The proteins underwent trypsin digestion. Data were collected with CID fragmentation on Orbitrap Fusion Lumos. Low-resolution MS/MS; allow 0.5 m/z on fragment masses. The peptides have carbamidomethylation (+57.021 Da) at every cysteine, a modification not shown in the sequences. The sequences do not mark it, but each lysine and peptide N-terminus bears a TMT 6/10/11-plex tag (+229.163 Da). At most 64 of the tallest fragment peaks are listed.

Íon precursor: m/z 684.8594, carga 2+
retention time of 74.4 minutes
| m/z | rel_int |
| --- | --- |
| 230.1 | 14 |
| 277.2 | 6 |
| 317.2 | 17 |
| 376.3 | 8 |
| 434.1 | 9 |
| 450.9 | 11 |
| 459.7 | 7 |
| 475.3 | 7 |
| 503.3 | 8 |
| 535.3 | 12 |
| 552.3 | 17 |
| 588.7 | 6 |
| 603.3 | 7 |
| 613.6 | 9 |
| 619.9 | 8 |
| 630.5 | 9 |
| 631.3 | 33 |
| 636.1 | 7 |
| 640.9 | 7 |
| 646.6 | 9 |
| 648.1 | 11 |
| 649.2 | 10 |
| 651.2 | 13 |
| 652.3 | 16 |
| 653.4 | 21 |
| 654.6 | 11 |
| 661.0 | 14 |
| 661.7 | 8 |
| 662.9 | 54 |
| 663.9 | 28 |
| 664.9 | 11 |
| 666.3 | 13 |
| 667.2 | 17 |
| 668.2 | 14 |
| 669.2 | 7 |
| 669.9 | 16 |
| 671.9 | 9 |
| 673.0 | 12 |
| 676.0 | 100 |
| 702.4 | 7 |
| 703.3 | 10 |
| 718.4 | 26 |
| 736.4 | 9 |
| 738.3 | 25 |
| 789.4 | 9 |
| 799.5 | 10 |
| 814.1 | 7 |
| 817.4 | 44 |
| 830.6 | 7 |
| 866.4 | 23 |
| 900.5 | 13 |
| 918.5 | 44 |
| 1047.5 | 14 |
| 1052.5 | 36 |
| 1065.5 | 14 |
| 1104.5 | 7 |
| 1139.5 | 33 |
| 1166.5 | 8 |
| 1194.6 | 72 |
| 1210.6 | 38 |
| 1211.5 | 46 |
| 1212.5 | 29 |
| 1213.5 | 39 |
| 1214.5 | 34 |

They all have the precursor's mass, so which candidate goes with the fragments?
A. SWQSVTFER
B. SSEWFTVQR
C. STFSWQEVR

A, which is SWQSVTFER. Looking at matched b and y ions, we get 15 for A, 5 for B and 4 for C.

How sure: 0.99
Labelled peaks:
p-H2O++: 676.0
b8: 1194.6
b5: 817.4
b6: 918.5
y8: 1052.5
b3: 631.3
b4: 718.4
y6: 738.3
y7: 866.4
y4: 552.3
b1: 317.2
b7: 1065.5
b7-H2O: 1047.5
y5: 651.2
b6-H2O: 900.5
y4-NH3: 535.3
b5-H2O: 799.5
y3-NH3: 434.1
b2: 503.3
a3: 603.3
a2: 475.3